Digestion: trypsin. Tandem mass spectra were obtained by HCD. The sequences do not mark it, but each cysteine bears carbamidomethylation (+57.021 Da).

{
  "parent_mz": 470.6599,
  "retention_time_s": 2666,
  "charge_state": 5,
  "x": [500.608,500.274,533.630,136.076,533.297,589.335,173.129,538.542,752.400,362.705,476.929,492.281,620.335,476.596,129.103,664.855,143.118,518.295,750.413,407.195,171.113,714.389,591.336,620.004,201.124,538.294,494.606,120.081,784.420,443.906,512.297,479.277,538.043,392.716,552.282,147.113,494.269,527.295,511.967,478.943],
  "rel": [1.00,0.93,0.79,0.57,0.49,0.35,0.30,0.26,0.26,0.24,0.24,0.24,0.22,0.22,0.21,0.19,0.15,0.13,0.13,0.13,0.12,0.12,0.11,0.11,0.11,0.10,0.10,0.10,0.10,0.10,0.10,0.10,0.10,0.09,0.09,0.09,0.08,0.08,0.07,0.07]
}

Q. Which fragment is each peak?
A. [(147.113, "y1 +K"), (518.295, "y5"), (591.336, "y11²⁺"), (664.855, "y12²⁺ +M(+15.99)"), (714.389, "y13²⁺ +V"), (476.596, "y13³⁺"), (500.274, "y14³⁺ +A"), (533.297, "y15³⁺ +V"), (620.004, "y17³⁺ +PY"), (201.124, "b2 +SL"), (492.281, "b4 +KY"), (589.335, "b5 +P"), (752.400, "b6 +Y"), (129.103, "y1-H2O"), (173.129, "a2"), (143.118, "internal VA-CO"), (171.113, "internal VA"), (552.282, "internal KYPY"), (136.076, "immonium Y"), (476.929, "y13³⁺ M+1"), (500.608, "y14³⁺ M+1"), (533.630, "y15³⁺ M+1"), (620.335, "y17³⁺ M+1")]

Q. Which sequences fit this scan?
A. SLKYPYVAVM(+15.99)LKVADHSGQVK
Confidence in the match: secure, 99%

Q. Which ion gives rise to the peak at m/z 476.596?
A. Peak at m/z 476.596, assigned y13³⁺: the last 13 residues (VMLKVADHSGQVK), charge 3+.

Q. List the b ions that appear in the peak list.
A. b2, b4, b5 and b6.